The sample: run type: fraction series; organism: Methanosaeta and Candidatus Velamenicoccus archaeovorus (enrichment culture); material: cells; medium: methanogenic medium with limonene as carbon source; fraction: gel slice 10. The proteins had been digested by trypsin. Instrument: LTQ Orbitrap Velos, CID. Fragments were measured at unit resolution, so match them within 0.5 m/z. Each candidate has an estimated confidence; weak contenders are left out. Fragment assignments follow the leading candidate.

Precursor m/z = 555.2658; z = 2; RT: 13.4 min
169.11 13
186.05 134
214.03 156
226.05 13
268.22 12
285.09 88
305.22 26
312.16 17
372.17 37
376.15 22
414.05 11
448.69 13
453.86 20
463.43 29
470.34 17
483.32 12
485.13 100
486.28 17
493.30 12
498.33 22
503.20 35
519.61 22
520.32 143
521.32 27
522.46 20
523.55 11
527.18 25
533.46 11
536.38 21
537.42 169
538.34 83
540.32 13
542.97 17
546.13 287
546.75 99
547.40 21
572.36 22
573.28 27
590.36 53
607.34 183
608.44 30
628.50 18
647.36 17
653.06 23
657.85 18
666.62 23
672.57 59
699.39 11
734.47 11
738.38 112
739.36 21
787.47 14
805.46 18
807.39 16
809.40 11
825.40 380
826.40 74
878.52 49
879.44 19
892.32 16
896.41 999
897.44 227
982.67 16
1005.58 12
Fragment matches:
| m/z | ion |
|---|---|
| 305.22 | y3 +SAK |
| 376.15 | y4 +A |
| 463.43 | y5 +S |
| 520.32 | y6 +G |
| 607.34 | y7 +S |
| 738.38 | y8 +M |
| 825.40 | y9 +S |
| 896.41 | y10 +A |
| 498.33 | y11(2+) +V |
| 214.03 | b2 +NV |
| 285.09 | b3 +A |
| 372.17 | b4 +S |
| 878.52 | y10-H2O |
| 485.13 | b5-H2O |
| 572.36 | b6-H2O |
| 573.28 | b6-NH3 |
| 186.05 | a2 |
| 546.13 | prec-H2O(2+) |
| 521.32 | y6 isotope |
| 608.44 | y7 isotope |
| 739.36 | y8 isotope |
| 826.40 | y9 isotope |
| 897.44 | y10 isotope |
Candidate: NVASMSGSASAK
Confidence: 0.99
Other candidates: none
Mods: none
Molecular formula: C43H76N14O18S
Calculated mass: 1108.5183 Da
Error: -1.1 ppm
Matched intensity: 75%
Bonds covered: 9 of 11
Order not fixed by the main ion series: S10-K12